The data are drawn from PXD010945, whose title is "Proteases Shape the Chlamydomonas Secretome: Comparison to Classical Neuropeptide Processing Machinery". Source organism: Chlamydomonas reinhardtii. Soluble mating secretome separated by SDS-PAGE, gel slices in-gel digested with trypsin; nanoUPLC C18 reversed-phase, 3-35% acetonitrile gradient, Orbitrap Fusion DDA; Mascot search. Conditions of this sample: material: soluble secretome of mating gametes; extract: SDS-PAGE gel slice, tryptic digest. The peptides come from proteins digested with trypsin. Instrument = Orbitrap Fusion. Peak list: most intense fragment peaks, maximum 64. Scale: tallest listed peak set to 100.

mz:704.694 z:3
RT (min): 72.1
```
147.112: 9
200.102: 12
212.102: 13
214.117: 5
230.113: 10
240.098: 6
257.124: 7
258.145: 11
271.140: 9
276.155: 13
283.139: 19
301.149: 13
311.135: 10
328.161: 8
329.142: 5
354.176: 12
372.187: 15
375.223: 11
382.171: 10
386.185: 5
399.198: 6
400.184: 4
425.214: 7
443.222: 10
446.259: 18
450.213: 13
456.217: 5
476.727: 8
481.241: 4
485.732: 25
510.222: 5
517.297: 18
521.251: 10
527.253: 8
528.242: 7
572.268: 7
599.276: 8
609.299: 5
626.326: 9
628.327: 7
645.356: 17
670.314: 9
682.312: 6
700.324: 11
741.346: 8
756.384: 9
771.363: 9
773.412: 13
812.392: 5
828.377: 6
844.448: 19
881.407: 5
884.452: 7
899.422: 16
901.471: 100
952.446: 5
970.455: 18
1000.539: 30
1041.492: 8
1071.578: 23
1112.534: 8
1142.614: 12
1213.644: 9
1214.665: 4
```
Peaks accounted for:
147.112 → y1 +K
276.155 → y2 +E
375.223 → y3 +V
446.259 → y4 +A
517.297 → y5 +A
645.356 → y6 +Q
773.412 → y7 +Q
844.448 → y8 +A
901.471 → y9 +G
1000.539 → y10 +V
1071.578 → y11 +A
1142.614 → y12 +A
1213.644 → y13 +A
230.113 → b3 +AAS
301.149 → b4 +A
372.187 → b5 +A
443.222 → b6 +A
572.268 → b7 +E
700.324 → b8 +Q
771.363 → b9 +A
899.422 → b10 +Q
970.455 → b11 +A
1041.492 → b12 +A
1112.534 → b13 +A
258.145 → y2-H2O
628.327 → y6-NH3
756.384 → y7-NH3
884.452 → y9-NH3
212.102 → b3-H2O
283.139 → b4-H2O
354.176 → b5-H2O
425.214 → b6-H2O
682.312 → b8-H2O
881.407 → b10-H2O
952.446 → b11-H2O
200.102 → int QA
214.117 → int AAA
257.124 → int QQ
271.140 → int AQA
311.135 → int AEQ-H2O
328.161 → int QAQ
329.142 → int AEQ
399.198 → int QAQA
400.184 → int AAEQ
Proposed sequence: AASAAAEQAQAAAVGAQQAAVEK (0.99)
PTMs: none
Formula: C87H146N28O33
Calculated mass: 2111.0607 Da
Explained intensity: 79%
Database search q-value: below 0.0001
Protein: ADP-ribosylglycohydrolase (CHLRE_11g477950v5, A0A2K3D8I0)
Position in protein: 575-597
Taxon: Chlamydomonas reinhardtii
Stretches of unproven order: A1-S3